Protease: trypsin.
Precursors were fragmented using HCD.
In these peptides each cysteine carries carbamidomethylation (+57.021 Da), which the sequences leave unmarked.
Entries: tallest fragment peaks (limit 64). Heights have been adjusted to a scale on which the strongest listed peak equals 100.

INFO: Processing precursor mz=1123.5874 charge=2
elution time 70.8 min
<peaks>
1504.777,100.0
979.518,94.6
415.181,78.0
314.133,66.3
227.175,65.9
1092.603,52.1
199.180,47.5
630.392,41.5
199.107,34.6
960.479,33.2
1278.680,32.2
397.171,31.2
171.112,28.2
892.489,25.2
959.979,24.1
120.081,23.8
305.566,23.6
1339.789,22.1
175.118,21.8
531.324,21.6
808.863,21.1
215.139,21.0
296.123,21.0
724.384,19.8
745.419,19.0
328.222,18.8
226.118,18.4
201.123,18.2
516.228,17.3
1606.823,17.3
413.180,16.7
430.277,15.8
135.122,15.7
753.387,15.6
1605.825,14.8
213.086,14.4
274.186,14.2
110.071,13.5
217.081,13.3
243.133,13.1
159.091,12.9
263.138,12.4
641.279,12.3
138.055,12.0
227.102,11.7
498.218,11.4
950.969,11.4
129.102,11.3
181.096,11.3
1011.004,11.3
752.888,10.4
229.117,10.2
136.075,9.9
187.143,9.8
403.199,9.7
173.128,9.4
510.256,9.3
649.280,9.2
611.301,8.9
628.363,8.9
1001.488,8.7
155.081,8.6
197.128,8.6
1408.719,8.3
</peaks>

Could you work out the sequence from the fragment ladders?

Precursor neutral mass is 2245.160 Da (m/z 1123.5874, charge state 2+).

y ions in order from the C-terminus, measured from water plus a proton (19.018):
y1 175.118: +156.100 = R
y2 274.186: +99.068 = V
y ion 430.277: +156.091 = possibly R, or G + V
y ion 531.324: +101.047 = T
y ion 630.392: +99.068 = V
y ion 745.419: +115.027 = D
y ion 892.489: +147.070 = F
y ion 979.518: +87.029 = S
y ion 1092.603: +113.085 = L/I
y ion 1278.680: +186.077 = W
y ion 1504.777: +226.097 = possibly E + P
y ion 1605.825: +101.048 = T
From the last y ion to the intact peptide (MH+): 640.34 = an unassigned stretch

We read the b series from the N-terminus, starting from a proton (1.007):
b2 227.175: +226.168 = possibly L/I + L/I
b3 328.222: +101.047 = T

The complement of y 1605.825 lies 313.13 from b 328.222: an unassigned stretch

So far the sequence reads <gap 226.168>T<gap 313.13>T<gap 226.097>WLSFDVT<gap 156.091>VR, with masses in place of the unread parts. L is written for L/I.

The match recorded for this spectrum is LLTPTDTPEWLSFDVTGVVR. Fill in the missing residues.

LL weighs 226.168, for the gap of 226.168.
PTD weighs 313.127, for the gap of 313.13.
PE weighs 226.095, for the gap of 226.097.
GV weighs 156.090, for the gap of 156.091.
The peptide's calculated mass is 2245.163 Da.

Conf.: very strong, 99%
Ions assigned: 175.12 -> y1, 274.19 -> y2, 430.28 -> y4, 531.32 -> y5, 630.39 -> y6, 745.42 -> y7, 892.49 -> y8, 979.52 -> y9, 1092.60 -> y10, 1278.68 -> y11, 1504.78 -> y13, 752.89 -> y13^2+, 1605.83 -> y14, 959.98 -> y17^2+, 227.18 -> b2, 328.22 -> b3, 950.97 -> y17-H2O^2+, 1001.49 -> y18-H2O^2+, 724.38 -> b7-H2O, 199.18 -> a2, 171.11 -> int. TP-CO, 173.13 -> int. LS-CO, 181.10 -> int. TP-H2O, 187.14 -> int. LT-CO, 197.13 -> int. LT-H2O, 199.11 -> int. TP, 201.12 -> int. LS, 215.14 -> int. LT, 217.08 -> int. TD, 227.10 -> int. PE, 296.12 -> int. PTD-H2O, 314.13 -> int. PTD, 413.18 -> int. PEW, 415.18 -> int. TPTD, 641.28 -> int. PTDTPE, 120.08 -> F immonium, 159.09 -> W immonium, 753.39 -> y13^2+ 13C, 960.48 -> y17^2+ 13C, 1606.82 -> y14 13C